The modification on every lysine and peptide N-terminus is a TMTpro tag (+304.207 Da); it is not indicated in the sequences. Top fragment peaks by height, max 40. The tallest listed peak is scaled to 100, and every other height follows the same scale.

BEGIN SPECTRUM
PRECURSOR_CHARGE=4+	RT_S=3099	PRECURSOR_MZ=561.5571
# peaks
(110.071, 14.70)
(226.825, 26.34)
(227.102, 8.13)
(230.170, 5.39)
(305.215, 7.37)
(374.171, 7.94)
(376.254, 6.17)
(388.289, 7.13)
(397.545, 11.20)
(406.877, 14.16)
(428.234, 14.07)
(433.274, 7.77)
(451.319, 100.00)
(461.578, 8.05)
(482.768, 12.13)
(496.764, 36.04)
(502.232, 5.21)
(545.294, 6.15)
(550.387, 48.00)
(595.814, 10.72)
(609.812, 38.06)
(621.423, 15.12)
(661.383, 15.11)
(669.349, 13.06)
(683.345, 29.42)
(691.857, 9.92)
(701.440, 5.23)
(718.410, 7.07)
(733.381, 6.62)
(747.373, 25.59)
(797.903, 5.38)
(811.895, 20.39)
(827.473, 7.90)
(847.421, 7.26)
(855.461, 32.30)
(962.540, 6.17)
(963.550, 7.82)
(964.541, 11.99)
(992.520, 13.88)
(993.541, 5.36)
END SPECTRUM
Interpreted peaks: 451.32 -> y1 +K; 550.39 -> y2 +V; 621.42 -> y3 +A; 376.25 -> b1 +A; 433.27 -> b2 +G; 661.38 -> b4 +LD; 718.41 -> b5 +G; 855.46 -> b6 +H; 428.23 -> b6²⁺; 992.52 -> b7 +H; 496.76 -> b7²⁺; 545.29 -> b8²⁺ +P; 609.81 -> b9²⁺ +E; 406.88 -> b9³⁺; 683.35 -> b10²⁺ +F; 747.37 -> b11²⁺ +Q; 811.90 -> b12²⁺ +E; 847.42 -> b13²⁺ +A; 227.10 -> internal PE; 374.17 -> internal PEF; 110.07 -> imm H; 305.22 -> cleaved tag
Match: AGLDGHHPEFQEAVK
Probability: 99%
PTMs: only the fixed ones; Monoisotopic mass: 2242.1992 Da; Mass error: +0.1 ppm; Backbone bonds with an ion: 13 of 14; Protein: HAD family hydrolase (Bd3106, Q6MIP5); Organism: Bdellovibrio bacteriovorus; Neutral mass: 2242.199 Da; Stretches of unproven order: L3-D4

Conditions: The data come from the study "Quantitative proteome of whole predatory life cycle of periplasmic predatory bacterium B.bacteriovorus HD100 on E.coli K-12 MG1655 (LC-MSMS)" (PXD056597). Source species: Bdellovibrio bacteriovorus HD100. Proteins were digested with trypsin. The spectra were recorded on Orbitrap Fusion Lumos.